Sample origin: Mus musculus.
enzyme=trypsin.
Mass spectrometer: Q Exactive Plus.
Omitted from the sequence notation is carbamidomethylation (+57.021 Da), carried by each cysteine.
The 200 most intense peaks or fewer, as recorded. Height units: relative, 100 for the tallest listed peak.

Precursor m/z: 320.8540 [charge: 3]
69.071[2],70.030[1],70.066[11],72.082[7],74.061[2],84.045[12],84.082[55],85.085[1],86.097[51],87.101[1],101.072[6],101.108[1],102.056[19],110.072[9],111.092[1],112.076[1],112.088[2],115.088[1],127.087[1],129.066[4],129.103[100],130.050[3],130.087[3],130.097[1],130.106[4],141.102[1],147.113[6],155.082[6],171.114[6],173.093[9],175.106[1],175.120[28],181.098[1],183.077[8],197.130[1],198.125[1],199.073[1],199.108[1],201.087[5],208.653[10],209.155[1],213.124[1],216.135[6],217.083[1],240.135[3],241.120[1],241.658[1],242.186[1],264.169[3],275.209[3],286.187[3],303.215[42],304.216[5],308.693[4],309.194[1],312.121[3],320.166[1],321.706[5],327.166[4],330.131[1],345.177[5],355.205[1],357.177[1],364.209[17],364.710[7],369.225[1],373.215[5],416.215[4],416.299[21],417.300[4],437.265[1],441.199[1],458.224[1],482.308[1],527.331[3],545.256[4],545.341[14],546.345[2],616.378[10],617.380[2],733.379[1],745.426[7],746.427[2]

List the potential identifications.
1. SKEAEIKR (prob. 99%)

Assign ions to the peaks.
| m/z | ion |
|---|---|
| 84.045 | immonium E-H2O |
| 84.082 | immonium K-NH3 |
| 85.085 | immonium K-NH3 isotope |
| 86.097 | immonium L/I |
| 87.101 | immonium L/I isotope |
| 101.108 | immonium K |
| 102.056 | immonium E |
| 112.088 | immonium R-NH3 |
| 173.093 | b3++ |
| 175.120 | y1 |
| 183.077 | internal EA-H2O |
| 198.125 | b2-H2O |
| 199.108 | b2-NH3 |
| 201.087 | internal EA |
| 208.653 | y3++ |
| 209.155 | y3++ isotope |
| 216.135 | b2 |
| 242.186 | internal IK |
| 264.169 | y4-H2O++ |
| 286.187 | y2-NH3 |
| 303.215 | y2 |
| 304.216 | y2 isotope |
| 308.693 | y5++ |
| 309.194 | y5++ isotope |
| 312.121 | internal EAE-H2O |
| 327.166 | b3-H2O |
| 330.131 | internal EAE |
| 345.177 | b3 |
| 364.209 | y6-H2O++ |
| 364.710 | y6-H2O++ isotope |
| 373.215 | y6++ |
| 416.215 | b4 |
| 416.299 | y3 |
| 417.300 | y3 isotope |
| 437.265 | y7++ |
| 458.224 | internal KEAE |
| 527.331 | y4-H2O |
| 545.256 | b5 |
| 545.341 | y4 |
| 546.345 | y4 isotope |
| 616.378 | y5 |
| 617.380 | y5 isotope |
| 745.426 | y6 |
| 746.427 | y6 isotope |

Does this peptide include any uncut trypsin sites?
Cleavage was missed after K2 and K7, for a total of 2.

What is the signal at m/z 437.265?
The ion y7++ accounts for m/z 437.265: the last 7 residues (KEAEIKR), charge 2+.

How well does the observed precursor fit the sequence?
The mass error is +0.2 ppm, as the calculated m/z is 320.8539.